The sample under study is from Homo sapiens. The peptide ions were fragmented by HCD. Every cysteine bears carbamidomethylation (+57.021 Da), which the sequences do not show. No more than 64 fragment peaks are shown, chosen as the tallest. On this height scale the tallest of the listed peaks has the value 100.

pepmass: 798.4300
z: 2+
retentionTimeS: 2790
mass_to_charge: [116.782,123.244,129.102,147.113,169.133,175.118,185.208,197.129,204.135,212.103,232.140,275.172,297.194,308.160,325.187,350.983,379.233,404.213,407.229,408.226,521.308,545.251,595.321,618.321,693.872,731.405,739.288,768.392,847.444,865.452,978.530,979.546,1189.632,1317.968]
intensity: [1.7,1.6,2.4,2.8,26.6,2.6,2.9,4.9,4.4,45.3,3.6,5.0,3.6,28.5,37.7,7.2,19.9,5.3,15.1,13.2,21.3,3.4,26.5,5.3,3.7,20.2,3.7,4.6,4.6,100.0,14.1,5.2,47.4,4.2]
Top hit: [-17.0265]-QVPVPNLPAGVHEAGK
ID confidence: 0.99
PTMs: cyclisation to pyroglutamate on the N-terminus
Calculated mass: 1594.8467 Da
Precursor mass error: -0.8 ppm
Intensity explained: 91%
Bond coverage: 9 of 15
Organism: Homo sapiens
Measured neutral mass: 1594.845 Da
Peak labels: 129.102: y1-H2O, 147.113: y1, 169.133: internal VP-CO, 197.129: internal VP, 204.135: y2, 212.103: internal PN, 275.172: y3, 308.160: b3, 325.187: internal PNL, 379.233: a4, 404.213: y4, 407.229: b4, 408.226: internal PVPN, 521.308: internal PVPNL, 595.321: y12^2, 618.321: b6, 731.405: b7, 768.392: y8, 847.444: y9-H2O, 865.452: y9, 978.530: y10, 1189.632: y12